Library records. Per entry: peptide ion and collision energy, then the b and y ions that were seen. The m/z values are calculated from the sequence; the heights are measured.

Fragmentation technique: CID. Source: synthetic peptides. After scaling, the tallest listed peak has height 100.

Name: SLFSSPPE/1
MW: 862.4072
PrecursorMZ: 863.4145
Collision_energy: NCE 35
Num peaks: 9
245.11 3 y2
342.17 100 y3
429.20 7 y4
516.23 2 y5
522.26 1 b5
619.31 3 b6
663.30 5 y6
716.36 2 b7
776.38 2 y7

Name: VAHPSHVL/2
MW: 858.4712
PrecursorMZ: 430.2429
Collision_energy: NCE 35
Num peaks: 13
171.11 2 b2
231.17 10 y2
308.17 38 b3
315.16 18 b6(2+)
345.19 100 y6(2+)
364.70 74 b7(2+)
368.23 2 y3
380.71 10 y7(2+)
455.26 2 y4
552.31 52 y5
629.32 36 b6
689.37 6 y6
728.38 3 b7

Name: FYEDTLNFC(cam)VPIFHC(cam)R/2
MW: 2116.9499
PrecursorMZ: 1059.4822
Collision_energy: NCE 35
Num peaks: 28
335.15 3 y2
472.21 7 y3
555.21 3 b4
619.28 16 y4
656.26 3 b5
675.32 2 y10(2+)
732.36 3 y5
769.34 4 b6
782.38 12 y12(2+)
829.41 100 y6
839.90 5 y13(2+)
883.38 3 b7
904.42 6 y14(2+)
928.48 18 y7
985.95 2 y15(2+)
1030.45 7 b8
1088.51 29 y8
1190.48 3 b9
1235.58 22 y9
1289.55 8 b10
1349.62 27 y10
1462.71 8 y11
1499.69 2 b12
1563.76 3 y12
1646.76 2 b13
1678.78 2 y13
1783.81 5 b14
1943.85 2 b15

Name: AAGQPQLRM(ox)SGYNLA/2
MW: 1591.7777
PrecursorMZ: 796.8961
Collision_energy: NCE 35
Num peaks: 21
317.18 2 y3
328.16 4 b4
553.27 2 b6
624.30 5 y6
633.32 15 y11(2+)
638.81 3 b12(2+)
666.36 5 b7
695.83 16 b13(2+)
697.35 3 y12(2+)
725.86 5 y13(2+)
752.37 100 b14(2+)
761.38 3 y14(2+)
771.33 2 y7
822.46 2 b8
927.44 6 y8
969.49 3 b9
1040.52 2 y9
1056.53 4 b10
1113.55 3 b11
1265.63 17 y11
1276.61 8 b12